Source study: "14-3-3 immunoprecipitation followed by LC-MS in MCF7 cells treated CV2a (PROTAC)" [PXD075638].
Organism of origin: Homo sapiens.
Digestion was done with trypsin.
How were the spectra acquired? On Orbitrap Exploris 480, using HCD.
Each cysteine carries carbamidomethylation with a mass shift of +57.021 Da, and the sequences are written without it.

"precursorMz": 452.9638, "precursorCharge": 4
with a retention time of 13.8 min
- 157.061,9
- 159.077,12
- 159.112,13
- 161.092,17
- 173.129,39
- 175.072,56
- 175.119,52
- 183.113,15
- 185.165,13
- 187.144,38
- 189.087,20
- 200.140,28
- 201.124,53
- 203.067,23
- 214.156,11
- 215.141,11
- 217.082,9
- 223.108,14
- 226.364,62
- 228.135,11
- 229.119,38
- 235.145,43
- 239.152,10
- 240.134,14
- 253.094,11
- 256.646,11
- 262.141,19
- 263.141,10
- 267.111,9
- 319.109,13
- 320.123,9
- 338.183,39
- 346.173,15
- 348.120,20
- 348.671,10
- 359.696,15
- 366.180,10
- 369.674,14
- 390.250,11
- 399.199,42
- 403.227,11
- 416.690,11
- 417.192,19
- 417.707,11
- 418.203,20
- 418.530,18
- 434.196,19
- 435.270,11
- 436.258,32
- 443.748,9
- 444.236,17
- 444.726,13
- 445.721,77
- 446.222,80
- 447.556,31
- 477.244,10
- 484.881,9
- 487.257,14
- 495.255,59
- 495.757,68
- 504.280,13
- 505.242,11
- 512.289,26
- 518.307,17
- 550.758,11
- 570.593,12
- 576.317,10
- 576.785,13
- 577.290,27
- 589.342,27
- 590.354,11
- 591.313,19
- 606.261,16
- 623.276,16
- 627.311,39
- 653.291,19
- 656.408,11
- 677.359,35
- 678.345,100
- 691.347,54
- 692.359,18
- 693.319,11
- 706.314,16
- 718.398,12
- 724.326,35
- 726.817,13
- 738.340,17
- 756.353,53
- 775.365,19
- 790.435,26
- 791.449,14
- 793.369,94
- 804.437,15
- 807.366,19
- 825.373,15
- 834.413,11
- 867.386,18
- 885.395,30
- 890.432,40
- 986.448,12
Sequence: VTGVHEEATEEDIHDK, firm
PTMs: none; Elemental formula: C75H117N21O31; Intensity explained: 22%; Bond coverage: 10 of 15; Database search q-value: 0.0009; From protein: RNA-binding protein 8A (RBM8A, Q9Y5S9); Protein positions: 77-92; Precursor neutral mass: 1807.826 Da; Specificity: one end was not made by the enzyme; Order not shown by the fragments: G3-V4, H5-A8, D15-K16
Peak annotations: 173.13 a2; 183.11 b2-H2O; 201.12 b2; 240.13 b3-H2O; 256.65 y4++; 262.14 y2; 366.18 VHE internal; 369.67 y6-H2O++; 399.20 y3; 434.20 y7-H2O++; 484.88 y12+++; 495.26 y4-NH3; 512.29 y4; 570.59 y15+++; 627.31 y5; 726.82 y12++; 738.34 y6-H2O; 756.35 y6; 867.39 y7-H2O; 885.40 y7; 986.45 y8